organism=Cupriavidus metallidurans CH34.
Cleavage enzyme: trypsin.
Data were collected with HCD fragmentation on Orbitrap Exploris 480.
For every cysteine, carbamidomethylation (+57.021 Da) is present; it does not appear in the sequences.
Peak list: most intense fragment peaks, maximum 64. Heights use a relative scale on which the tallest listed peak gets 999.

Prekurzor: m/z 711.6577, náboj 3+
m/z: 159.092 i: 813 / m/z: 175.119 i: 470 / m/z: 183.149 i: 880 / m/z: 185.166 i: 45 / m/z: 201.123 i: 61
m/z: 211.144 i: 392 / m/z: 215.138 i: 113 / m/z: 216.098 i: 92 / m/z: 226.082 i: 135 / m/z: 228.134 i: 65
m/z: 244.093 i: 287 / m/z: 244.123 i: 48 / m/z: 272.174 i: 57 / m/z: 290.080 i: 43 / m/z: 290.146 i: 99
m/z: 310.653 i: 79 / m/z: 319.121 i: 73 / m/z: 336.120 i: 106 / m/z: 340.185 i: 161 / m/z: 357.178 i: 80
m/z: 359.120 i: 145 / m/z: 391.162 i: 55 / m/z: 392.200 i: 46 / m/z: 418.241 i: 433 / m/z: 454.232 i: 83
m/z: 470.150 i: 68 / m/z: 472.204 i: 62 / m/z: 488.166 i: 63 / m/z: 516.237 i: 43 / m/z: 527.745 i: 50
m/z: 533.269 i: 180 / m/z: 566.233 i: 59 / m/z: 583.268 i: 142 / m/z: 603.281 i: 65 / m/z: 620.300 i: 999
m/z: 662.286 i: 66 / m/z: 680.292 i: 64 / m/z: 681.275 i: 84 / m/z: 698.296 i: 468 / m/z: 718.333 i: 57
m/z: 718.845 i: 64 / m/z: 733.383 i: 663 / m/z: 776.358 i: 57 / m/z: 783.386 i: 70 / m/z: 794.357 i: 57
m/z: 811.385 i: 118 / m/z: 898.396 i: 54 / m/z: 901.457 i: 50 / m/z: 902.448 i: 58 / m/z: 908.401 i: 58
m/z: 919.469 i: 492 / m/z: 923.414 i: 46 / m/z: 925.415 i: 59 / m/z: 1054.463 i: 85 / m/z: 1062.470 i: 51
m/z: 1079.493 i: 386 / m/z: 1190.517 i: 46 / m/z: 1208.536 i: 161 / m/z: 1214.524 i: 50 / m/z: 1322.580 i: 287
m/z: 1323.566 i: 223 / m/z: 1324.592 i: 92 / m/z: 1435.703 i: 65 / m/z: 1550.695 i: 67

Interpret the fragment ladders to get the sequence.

Precursor m/z = 711.6577, charge = 3+, neutral mass = 2131.951 Da.

y fragments, read from the C-terminus, starting with one water and one proton (19.018):
y1 175.119: +156.101 = R
y2 290.146: +115.027 = D
y3 418.241: +128.095 = K
y4 533.269: +115.028 = D
y5 620.300: +87.031 = S
y6 733.383: +113.083 = L/I
y7 919.469: +186.086 = W
y8 1079.493: +160.024 = C(+57.02)
y9 1208.536: +129.043 = E
y10 1322.580: +114.044 = N
y12 1550.695: +228.115 = tentatively D + L/I, or E + V, order unknown
Mass difference, last y ion to MH+: 582.26 = a gap (residues unknown)

Beginning at a proton (1.007), read the b ions from the N-terminus:
b2 211.144: +210.137 = tentatively L/I + P, order unknown
b3 340.185: +129.041 = E
b4 454.232: +114.047 = N
b5 583.268: +129.036 = E
b6 698.296: +115.028 = D
b7 811.385: +113.089 = L/I
b8 925.415: +114.030 = N
b9 1054.463: +129.048 = E

Putting the steps together: [210.137 Da]ENEDLNECWLSDKDR. This is not a full sequence. Any L could be I.

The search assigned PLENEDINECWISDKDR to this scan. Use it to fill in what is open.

210.137: PL, 210.137 by calculation
The whole peptide comes to 2131.948 Da, against 2131.951 measured.

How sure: very strong, 99%
Ion assignments: {"159.092": "W immonium", "175.119": "y1", "183.149": "a2", "201.123": "int IS", "211.144": "b2", "216.098": "int EN-CO", "226.082": "int EN-H2O", "228.134": "int IN", "244.093": "int EN", "290.080": "int EC", "290.146": "y2", "310.653": "y5(2+)", "340.185": "b3", "357.178": "int LEN", "359.120": "int NED", "418.241": "y3", "454.232": "b4", "472.204": "int NEDI", "488.166": "int ENED", "516.237": "y4-NH3", "533.269": "y4", "583.268": "b5", "603.281": "y5-NH3", "620.300": "y5", "680.292": "b6-H2O", "681.275": "b6-NH3", "698.296": "b6", "718.333": "y11(2+)", "733.383": "y6", "783.386": "a7", "794.357": "b7-NH3", "811.385": "b7", "901.457": "y7-H2O", "902.448": "y7-NH3", "908.401": "b8-NH3", "919.469": "y7", "925.415": "b8", "1054.463": "b9", "1062.470": "y8-NH3", "1079.493": "y8", "1190.517": "y9-H2O", "1208.536": "y9", "1322.580": "y10", "1550.695": "y12"}